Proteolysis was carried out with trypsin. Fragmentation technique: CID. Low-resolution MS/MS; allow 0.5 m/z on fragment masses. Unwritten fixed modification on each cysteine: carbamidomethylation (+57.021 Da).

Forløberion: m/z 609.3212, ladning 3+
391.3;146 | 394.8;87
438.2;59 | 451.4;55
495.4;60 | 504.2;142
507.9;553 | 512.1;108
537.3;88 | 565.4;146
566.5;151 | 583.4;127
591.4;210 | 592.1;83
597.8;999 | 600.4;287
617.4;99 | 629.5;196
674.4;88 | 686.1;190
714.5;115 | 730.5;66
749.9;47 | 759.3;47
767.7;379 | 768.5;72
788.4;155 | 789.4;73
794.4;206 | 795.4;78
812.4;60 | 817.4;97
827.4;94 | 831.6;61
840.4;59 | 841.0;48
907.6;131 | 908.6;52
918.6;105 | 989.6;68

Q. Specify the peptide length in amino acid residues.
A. 14 residues in total.

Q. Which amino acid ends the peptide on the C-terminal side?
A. Lysine (K)

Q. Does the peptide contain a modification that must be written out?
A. No, there is none to report.

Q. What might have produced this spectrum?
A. EYYLKDIINHLNYK (prob. 99%)

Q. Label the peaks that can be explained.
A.
537.3 y4
674.4 y5
788.4 y6
394.8 y6++
451.4 y7++
507.9 y8++
565.4 y9++
629.5 y10++
686.1 y11++
767.7 y12++
512.1 y12+++
566.5 y13+++
812.4 b6
438.2 b3-H2O
794.4 b6-H2O
749.9 b12-H2O++
831.6 b13-H2O++
789.4 y6 isotope

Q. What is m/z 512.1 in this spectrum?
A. Ion y12+++ is the peak at m/z 512.1: the last 12 residues (YLKDIINHLNYK), charge 3+.

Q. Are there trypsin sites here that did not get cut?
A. Cleavage did not occur after K5; the total is 1.

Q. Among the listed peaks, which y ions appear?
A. y4, y5, y6, y7, y8, y9, y10, y11, y12 and y13.

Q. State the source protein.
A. Transcriptional regulator SarA (sarA, A6QES8), residues 50 to 63.